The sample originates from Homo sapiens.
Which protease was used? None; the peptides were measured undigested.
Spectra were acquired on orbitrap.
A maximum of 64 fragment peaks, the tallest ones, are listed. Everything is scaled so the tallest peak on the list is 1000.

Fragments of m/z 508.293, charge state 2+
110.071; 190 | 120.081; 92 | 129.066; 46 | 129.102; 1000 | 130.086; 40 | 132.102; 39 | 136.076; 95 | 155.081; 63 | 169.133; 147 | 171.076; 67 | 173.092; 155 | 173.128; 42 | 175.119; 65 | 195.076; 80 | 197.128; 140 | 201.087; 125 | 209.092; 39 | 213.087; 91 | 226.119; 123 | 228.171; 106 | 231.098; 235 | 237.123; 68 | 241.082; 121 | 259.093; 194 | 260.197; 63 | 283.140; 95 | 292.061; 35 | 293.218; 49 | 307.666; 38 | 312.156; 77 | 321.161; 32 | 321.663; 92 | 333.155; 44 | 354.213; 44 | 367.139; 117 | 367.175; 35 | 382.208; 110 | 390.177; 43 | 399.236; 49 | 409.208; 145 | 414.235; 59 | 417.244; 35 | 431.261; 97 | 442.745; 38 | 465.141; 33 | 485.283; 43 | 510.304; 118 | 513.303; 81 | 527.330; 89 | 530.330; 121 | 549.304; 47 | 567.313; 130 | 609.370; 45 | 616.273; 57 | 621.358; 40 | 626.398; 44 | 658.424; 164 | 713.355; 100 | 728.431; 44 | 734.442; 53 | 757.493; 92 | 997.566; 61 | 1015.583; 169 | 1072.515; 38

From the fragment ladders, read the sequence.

The precursor at m/z 508.293 with charge 2+ has a neutral mass of 1014.571 Da.

The y ladder begins at 19.018 (water plus a proton) and is read from the C-terminus:
y1 132.102: +113.084 = L/I
y2 260.197: +128.095 = K
y4 431.261: +171.064 = a gap that could be G + N
y5 530.330: +99.069 = V
y6 658.424: +128.094 = K
y7 757.493: +99.069 = V
Mass difference, last y ion to MH+: 258.09 = maybe E + E

Together the steps give <gap 258.09>VKV<gap 171.064>KL, with each open stretch written as its mass. I and L are not distinguished.

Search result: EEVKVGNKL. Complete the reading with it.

258.09: EE, 258.085 by calculation
171.064: GN, 171.064 by calculation
Peptide mass: 1014.571 Da (calculated).

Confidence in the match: 0.99
Fragment ions: a2 = 231.10; b2 = 259.09; prec = 1015.58; y6 = 658.42; b5-H2O = 567.31; b2-H2O = 241.08; y5 = 530.33; y4 = 431.26; y7 = 757.49; y5-NH3 = 513.30; y2 = 260.20; y4-NH3 = 414.24; internal KVGN = 399.24; y1 = 132.10; b8^2 = 442.75